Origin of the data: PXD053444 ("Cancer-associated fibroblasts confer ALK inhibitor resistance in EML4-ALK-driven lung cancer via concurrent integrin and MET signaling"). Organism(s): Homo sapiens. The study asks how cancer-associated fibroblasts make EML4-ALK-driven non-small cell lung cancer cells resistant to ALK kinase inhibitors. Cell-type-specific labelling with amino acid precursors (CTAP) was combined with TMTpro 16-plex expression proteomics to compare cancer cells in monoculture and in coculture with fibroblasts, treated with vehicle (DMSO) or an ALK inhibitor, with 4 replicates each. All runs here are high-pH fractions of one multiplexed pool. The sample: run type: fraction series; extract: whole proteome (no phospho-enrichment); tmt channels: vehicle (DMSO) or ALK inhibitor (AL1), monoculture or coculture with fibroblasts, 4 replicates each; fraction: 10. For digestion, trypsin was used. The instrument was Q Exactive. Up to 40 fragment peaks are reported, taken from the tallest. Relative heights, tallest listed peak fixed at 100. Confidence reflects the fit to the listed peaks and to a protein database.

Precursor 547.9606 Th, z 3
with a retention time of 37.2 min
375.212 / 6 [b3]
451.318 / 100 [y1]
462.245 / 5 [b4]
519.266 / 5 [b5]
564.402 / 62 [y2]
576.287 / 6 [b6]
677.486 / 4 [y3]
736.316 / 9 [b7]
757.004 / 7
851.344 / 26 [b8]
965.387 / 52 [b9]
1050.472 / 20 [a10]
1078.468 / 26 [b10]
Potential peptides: {"RFASGGC(cam)DNLIK(tmtpro)": "firm, 99%"}
Modified residues: carbamidomethylation on C7 and a TMTpro tag on K12
Theoretical neutral mass: 1640.8629 Da
Precursor error: -1.8 ppm
Bond coverage: 9 of 11
Organism: Homo sapiens
Neutral mass: 1640.860 Da
Residues whose order the peaks leave open: R1-A3